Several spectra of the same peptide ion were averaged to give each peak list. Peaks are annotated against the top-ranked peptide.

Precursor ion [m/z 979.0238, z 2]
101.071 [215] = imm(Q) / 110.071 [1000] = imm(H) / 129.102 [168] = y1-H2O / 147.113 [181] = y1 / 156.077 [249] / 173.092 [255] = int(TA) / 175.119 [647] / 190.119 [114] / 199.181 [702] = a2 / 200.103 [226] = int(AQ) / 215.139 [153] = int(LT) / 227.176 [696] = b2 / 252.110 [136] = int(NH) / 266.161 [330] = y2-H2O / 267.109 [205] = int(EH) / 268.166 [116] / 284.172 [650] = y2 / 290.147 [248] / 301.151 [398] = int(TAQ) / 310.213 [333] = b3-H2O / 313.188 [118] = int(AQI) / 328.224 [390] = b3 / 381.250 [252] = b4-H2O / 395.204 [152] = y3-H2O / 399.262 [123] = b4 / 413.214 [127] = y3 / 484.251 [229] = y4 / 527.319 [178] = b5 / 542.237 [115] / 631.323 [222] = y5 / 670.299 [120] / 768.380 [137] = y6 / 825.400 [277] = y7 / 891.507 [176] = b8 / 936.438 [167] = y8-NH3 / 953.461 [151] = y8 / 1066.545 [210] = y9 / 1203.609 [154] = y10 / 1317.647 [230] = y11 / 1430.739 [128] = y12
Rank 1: LLTAQINHLQGHFAEHK, 0.99
PTMs: none | Chemical formula: C88H137N27O24 | Matched intensity: 85% | Protein's organism: Escherichia coli

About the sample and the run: Sample from Escherichia coli. Fragmentation | HCD.